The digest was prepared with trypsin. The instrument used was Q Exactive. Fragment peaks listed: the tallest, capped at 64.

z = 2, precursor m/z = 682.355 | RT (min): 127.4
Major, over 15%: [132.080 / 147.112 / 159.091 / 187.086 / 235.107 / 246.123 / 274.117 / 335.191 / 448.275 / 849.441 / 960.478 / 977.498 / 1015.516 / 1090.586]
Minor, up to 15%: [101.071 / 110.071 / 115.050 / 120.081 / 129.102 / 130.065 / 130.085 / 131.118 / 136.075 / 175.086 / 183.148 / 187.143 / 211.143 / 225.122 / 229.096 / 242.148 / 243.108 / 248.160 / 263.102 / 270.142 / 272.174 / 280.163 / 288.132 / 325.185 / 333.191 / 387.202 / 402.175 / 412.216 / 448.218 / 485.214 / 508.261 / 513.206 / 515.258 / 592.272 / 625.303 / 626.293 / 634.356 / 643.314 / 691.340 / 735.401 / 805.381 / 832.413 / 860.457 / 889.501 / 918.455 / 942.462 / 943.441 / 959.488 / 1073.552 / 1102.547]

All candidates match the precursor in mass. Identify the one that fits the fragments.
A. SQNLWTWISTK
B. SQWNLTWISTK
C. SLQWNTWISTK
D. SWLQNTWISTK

Candidate D. Count of matched b and y ions: 6 for A, 7 for B, 8 for C and 12 for D.

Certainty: confident
What each peak is: 101.071 -> immonium Q; 129.102 -> y1-H2O; 130.085 -> y1-NH3; 147.112 -> y1; 159.091 -> immonium W; 242.148 -> int LQ; 243.108 -> int QN; 246.123 -> a2; 248.160 -> y2; 274.117 -> b2; 288.132 -> int TW; 335.191 -> y3; 387.202 -> b3; 402.175 -> int NTW; 448.275 -> y4; 515.258 -> b4; 634.356 -> y5; 735.401 -> y6; 832.413 -> y7-NH3; 849.441 -> y7; 959.488 -> y8-H2O; 960.478 -> y8-NH3; 977.498 -> y8; 1073.552 -> y9-NH3; 1090.586 -> y9